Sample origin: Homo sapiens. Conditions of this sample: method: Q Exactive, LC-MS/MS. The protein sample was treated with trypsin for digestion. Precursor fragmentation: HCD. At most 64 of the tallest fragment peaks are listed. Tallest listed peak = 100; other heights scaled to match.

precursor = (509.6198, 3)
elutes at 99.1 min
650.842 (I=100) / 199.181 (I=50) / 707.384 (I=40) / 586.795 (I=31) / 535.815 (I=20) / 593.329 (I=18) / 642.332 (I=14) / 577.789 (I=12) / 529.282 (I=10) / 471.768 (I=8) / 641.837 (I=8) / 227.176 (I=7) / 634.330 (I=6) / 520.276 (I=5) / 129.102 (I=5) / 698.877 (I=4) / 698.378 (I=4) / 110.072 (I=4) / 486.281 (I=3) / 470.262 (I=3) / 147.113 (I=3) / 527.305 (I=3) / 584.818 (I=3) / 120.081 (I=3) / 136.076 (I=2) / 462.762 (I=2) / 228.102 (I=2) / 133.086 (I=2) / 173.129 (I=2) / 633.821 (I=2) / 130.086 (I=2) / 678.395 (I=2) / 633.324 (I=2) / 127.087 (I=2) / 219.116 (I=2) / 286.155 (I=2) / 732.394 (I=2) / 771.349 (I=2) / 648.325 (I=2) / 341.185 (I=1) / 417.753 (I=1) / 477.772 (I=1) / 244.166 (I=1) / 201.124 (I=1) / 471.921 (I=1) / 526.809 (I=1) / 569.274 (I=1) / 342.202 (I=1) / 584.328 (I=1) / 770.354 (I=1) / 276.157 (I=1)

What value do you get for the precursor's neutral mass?
1525.838 Da, where the mass equals 3 times (m/z − 1.00728).

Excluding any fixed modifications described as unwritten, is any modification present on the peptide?
No, none to report.

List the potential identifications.
1. LIDDVHRLFRDK (high, 99%)

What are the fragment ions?
650.842 (y10++); 199.181 (a2); 707.384 (y11++); 535.815 (y8++); 593.329 (y9++); 642.332 (y10-NH3++); 641.837 (y10-H2O++); 227.176 (b2); 129.102 (y1-H2O); 698.877 (y11-NH3++); 698.378 (y11-H2O++); 110.072 (Imm-H); 486.281 (y7++); 147.113 (y1); 527.305 (y8-NH3++); 584.818 (y9-NH3++); 120.081 (Imm-F); 130.086 (y1-NH3); 678.395 (y5); 417.753 (y6++); 477.772 (y7-NH3++); 526.809 (y8-H2O++); 342.202 (b3); 584.328 (y9-H2O++)